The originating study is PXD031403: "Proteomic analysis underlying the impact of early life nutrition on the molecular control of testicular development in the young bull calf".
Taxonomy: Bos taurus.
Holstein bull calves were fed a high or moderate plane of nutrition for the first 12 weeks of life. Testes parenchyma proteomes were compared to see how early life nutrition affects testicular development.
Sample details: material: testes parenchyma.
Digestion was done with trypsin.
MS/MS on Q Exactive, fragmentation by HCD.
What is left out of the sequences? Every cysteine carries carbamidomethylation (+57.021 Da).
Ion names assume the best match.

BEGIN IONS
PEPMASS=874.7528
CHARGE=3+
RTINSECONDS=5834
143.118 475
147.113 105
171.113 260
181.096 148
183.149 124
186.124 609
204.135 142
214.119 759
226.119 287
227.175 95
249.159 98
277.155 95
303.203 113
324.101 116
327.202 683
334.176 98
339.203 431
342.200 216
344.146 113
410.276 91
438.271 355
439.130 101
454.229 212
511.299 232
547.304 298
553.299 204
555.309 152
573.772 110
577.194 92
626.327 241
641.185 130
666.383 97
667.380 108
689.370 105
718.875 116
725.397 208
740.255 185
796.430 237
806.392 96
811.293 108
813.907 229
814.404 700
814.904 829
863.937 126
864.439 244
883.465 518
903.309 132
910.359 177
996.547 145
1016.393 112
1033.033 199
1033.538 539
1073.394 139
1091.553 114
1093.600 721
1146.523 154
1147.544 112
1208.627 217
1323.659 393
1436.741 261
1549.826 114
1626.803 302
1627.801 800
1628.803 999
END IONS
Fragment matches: 147.113 y1, 204.135 y2, 303.203 y3, 511.299 y5, 626.327 y6, 725.397 y7, 796.430 y8, 883.465 y9, 996.547 y10, 1093.600 y11, 547.304 y11++, 1208.627 y12, 1323.659 y13, 1436.741 y14, 718.875 y14++, 1549.826 y15, 171.113 b2, 334.176 b3, 811.293 b7, 910.359 b8, 186.124 y2-H2O, 143.118 a2, 342.200 internal-LLD, 344.146 internal-LDD, 439.130 internal-YCD
Match: AVYCDSDVYLLDDPLSAVDAHVGK (confidence 0.99)
Elemental formula: C115H176N28O40S | Calculated monoisotopic mass: 2621.2319 Da | Precursor error: +1.8 ppm | Intensity explained: 37% | Source protein: Multidrug resistance-associated protein 1 (ABCC1, Q8HXQ5) | Precursor neutral mass: 2621.237 Da